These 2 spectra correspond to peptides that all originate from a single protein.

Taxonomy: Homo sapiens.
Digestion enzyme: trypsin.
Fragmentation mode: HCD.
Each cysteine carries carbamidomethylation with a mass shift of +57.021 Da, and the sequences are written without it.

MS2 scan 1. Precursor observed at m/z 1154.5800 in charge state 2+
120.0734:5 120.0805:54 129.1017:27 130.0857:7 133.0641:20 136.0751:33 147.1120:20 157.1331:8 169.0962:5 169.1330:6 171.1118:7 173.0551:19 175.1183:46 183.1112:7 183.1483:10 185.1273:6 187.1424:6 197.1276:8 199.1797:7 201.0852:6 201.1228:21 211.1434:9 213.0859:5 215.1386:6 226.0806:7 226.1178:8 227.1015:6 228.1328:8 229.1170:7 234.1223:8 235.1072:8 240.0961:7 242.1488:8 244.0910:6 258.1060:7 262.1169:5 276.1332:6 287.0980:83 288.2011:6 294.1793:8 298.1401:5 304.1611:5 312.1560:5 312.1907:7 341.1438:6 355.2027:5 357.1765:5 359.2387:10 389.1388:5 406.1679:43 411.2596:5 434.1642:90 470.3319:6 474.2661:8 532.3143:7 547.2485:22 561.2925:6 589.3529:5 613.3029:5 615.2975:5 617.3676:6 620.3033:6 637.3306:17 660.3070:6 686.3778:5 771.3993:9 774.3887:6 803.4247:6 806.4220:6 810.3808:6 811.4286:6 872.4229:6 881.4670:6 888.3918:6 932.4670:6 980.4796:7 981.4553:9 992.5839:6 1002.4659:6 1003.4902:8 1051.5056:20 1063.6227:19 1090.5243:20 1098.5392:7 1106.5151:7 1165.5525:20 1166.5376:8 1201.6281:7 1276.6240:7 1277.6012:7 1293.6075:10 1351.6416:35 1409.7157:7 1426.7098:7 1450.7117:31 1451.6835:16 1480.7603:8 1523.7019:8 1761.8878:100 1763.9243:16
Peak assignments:
Imm-F	120.0805
AI-CO internal	157.1331
b1	173.0551
y1	175.1183
IS-H2O internal	183.1112
IP-CO internal	183.1483
AI internal	185.1273
TI-CO internal	187.1424
TI-H2O internal	197.1276
AE internal	201.0852
IS internal	201.1228
IP internal	211.1434
TI internal	215.1386
NF-CO internal	234.1223
FS internal	235.1072
NF internal	262.1169
b2	287.0980
y2	288.2011
IPT-H2O internal	294.1793
IPT internal	312.1907
y3	359.2387
a3	406.1679
PTIV internal	411.2596
b3	434.1642
y4	474.2661
b4	547.2485
y5	561.2925
y7	803.4247
y8	932.4670
y9	1003.4902
y10	1090.5243
y12	1351.6416
y13	1450.7117
y16	1761.8878
Ranked matches:
- [Carbamyl]-ENFIPTIVNFSAEEISDAIR (highly likely, 90%)

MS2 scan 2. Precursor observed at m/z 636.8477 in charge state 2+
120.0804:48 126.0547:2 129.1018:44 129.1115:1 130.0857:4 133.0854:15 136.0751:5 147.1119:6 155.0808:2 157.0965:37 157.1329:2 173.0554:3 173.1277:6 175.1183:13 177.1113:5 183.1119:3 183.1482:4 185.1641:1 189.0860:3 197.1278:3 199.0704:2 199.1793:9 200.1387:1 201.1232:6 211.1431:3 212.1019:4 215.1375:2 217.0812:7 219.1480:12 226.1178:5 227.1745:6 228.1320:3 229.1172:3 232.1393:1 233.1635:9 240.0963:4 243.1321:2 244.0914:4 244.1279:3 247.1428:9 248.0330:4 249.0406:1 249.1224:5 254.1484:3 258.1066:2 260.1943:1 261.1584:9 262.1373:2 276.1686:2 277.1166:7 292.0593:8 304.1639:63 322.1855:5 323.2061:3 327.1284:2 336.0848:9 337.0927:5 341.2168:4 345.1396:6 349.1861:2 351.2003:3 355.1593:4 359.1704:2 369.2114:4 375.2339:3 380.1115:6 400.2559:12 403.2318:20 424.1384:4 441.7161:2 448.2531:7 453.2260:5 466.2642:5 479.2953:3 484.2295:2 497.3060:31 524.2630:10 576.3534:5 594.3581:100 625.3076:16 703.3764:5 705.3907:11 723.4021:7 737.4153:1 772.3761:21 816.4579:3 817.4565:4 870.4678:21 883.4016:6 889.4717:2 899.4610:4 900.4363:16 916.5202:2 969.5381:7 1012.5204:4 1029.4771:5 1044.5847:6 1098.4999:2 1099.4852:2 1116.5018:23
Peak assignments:
Imm-F	120.0804
a1	129.1018
y1-NH3	130.0857
y1	147.1119
PG internal	155.0808
b1	157.0965
FV-CO internal	219.1480
FV internal	247.1428
FE-CO internal	249.1224
PGV internal	254.1484
a2	276.1686
FE internal	277.1166
b2	304.1639
PPPG internal	349.1861
PPGV internal	351.2003
a3	375.2339
y4	400.2559
b3	403.2318
PPPGV internal	448.2531
y5	497.3060
y6	594.3581
y7-H2O	705.3907
y7	723.4021
y8	870.4678
y9	969.5381
Ranked matches:
- [Carbamyl]-IFVFEPPPGVK (almost certain, 99%)

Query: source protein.
Cytoplasmic dynein 1 heavy chain 1 (DYNC1H1, Q14204).